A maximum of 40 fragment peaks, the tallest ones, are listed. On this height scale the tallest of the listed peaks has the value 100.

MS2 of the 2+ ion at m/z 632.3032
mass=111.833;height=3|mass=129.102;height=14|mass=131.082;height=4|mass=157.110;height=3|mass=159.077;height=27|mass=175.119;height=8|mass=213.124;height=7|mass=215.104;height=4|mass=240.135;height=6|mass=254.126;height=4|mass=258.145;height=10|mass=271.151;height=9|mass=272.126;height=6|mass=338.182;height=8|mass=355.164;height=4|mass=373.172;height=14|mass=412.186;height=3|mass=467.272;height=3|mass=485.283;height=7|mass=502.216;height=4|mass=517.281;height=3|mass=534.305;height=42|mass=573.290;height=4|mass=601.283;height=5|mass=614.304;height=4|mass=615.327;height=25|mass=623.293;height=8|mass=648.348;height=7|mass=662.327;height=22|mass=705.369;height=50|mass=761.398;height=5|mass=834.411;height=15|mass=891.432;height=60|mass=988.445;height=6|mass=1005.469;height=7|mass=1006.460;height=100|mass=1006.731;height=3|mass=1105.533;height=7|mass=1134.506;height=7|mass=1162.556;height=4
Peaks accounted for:
| m/z | ion |
|---|---|
| 175.12 | y1 +R |
| 338.18 | y2 +Y |
| 534.31 | y4 +PV |
| 648.35 | y5 +N |
| 705.37 | y6 +G |
| 834.41 | y7 +E |
| 891.43 | y8 +G |
| 1006.46 | y9 +D |
| 1105.53 | y10 +V |
| 1162.56 | y11 +G |
| 159.08 | b2 +TG |
| 258.15 | b3 +V |
| 373.17 | b4 +D |
| 157.11 | y1-H2O |
| 517.28 | y4-NH3 |
| 988.45 | y9-H2O |
| 240.14 | b3-H2O |
| 355.16 | b4-H2O |
| 412.19 | b5-H2O |
| 131.08 | a2 |
| 623.29 | prec-H2O^2 |
| 215.10 | int(VD) |
| 272.13 | int(GVD) |
Candidate sequences:
1) TGVDGEGNPVYR - 99%
PTMs: none
Bond coverage: 10 of 11
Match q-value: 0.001
Protein: DUF1659 domain-containing protein (SAMN02745219_02188, A0A1M6I201)
Order taken from the database: P9-V10

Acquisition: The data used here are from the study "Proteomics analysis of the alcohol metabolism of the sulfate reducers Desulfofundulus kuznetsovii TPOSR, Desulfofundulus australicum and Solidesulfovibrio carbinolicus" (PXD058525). For digestion, trypsin was used. Mass spectrometer: Orbitrap Exploris 480. Fragmentation method: HCD.